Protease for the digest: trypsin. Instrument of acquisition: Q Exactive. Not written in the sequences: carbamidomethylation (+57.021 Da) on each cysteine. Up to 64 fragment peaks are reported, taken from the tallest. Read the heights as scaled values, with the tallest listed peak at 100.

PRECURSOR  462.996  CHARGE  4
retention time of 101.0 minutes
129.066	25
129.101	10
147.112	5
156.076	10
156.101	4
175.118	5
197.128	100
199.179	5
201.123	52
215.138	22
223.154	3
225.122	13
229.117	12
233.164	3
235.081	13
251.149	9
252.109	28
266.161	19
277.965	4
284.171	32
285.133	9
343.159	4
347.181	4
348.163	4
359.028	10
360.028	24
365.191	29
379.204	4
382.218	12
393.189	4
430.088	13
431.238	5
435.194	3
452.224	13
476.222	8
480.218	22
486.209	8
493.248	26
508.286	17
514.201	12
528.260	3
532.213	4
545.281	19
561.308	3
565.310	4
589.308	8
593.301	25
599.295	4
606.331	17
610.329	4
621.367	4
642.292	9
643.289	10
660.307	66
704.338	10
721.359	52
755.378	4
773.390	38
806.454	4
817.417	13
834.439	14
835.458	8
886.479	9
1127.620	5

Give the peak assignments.
147.112,y1+
284.171,y2+
431.238,y3+
545.281,y4+
660.307,y5+
773.390,y6+
886.479,y7+
1127.620,y9+
129.101,y1-H2O+
266.161,y2-H2O+
528.260,y4-NH3+
642.292,y5-H2O+
643.289,y5-NH3+
755.378,y6-H2O+
225.122,b2-H2O+
704.338,b6-H2O+
817.417,b7-H2O+
215.138,a2+
343.159,DIN internal
365.191,INH internal
379.204,HLQ internal
480.218,DINH internal
493.248,NHLQ internal
514.201,DNFH internal

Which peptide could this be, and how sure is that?
EIDINHLQIIDNFHK
Certainty: 0.99
Competing matches: nothing close

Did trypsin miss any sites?
None were missed.

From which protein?
CYFIP (MEDL_13095, A0A8S3QUP6), residues 975 to 989.